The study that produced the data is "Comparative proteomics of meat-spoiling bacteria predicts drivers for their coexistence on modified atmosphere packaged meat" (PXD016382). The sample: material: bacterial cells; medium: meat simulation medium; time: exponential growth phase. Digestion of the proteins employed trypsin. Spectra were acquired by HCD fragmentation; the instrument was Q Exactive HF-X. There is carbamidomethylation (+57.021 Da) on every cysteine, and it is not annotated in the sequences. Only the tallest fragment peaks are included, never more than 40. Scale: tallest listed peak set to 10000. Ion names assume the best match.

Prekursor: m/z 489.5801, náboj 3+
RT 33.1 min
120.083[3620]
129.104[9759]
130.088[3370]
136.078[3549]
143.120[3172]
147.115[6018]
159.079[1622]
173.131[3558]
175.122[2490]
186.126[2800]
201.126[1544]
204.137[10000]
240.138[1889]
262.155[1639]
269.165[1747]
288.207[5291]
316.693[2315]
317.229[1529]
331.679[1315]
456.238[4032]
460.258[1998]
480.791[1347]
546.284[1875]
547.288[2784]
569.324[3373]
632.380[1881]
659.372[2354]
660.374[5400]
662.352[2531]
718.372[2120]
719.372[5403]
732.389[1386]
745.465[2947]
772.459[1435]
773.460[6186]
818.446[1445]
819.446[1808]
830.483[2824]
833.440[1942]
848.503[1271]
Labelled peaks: 136.08 (immonium Y); 175.12 (y1); 456.24 (y4); 569.32 (y5); 732.39 (y6); 833.44 (y7)
Candidates, best first:
1) GGSIATM[Oxidation]TYIGSHR (fairly confident)
Mods: oxidation on M7; Formula: C61H99N19O21S; Error: +13.7 ppm; Intensity explained: 14%; Bond coverage: 5 of 13; From protein: Enoyl-[acyl-carrier-protein] reductase [NADH] (fabI, A0A2R7ZUC7); Protein positions: 136-149; Precursor neutral mass: 1465.718 Da